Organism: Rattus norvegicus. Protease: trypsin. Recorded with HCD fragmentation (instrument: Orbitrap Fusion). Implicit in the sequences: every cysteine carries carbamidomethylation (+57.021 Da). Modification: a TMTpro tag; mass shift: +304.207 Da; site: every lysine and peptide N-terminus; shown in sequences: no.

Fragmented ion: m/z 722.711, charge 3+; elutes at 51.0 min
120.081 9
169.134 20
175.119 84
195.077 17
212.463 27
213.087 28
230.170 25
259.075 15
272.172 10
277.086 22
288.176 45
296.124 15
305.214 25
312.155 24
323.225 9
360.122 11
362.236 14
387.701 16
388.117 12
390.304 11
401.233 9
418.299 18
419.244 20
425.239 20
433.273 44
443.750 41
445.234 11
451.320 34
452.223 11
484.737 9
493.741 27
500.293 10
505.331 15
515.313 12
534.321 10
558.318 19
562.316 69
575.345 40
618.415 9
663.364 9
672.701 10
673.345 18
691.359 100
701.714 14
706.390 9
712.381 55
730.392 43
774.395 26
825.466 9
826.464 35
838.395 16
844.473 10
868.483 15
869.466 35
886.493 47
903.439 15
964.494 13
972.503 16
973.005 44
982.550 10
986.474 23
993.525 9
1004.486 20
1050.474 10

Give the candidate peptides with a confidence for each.
GAEEM[Oxidation]ETVIPVDIMRR (prob. 99%)

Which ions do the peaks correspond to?
y1 (175.119) | internal-EM[Oxidation]-18 (259.075) | internal-EM[Oxidation] (277.086) | y4^2+ (288.176) | whole tag (305.214) | internal-PVD (312.155) | b1 (362.236) | internal-IMR (401.233) | internal-IPVD (425.239) | b2 (433.273) | y7^2+ (443.750) | y3-17 (445.234) | y8^2+ (500.293) | a3 (534.321) | y4-17 (558.318) | b3 (562.316) | y4 (575.345) | a4 (663.364) | b4-18 (673.345) | b4 (691.359) | internal-PVDIMR (712.381) | b5-64 (774.395) | b5 (838.395) | y7-18 (868.483) | y7-17 (869.466) | y7 (886.493) | b6-64 (903.439) | y8-17 (982.550) | b7-64 (1004.486) | b7-18 (1050.474)

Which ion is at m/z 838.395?
The ion b5 gives the peak at m/z 838.395; it corresponds to the first 5 residues (GAEEM), charge 1+.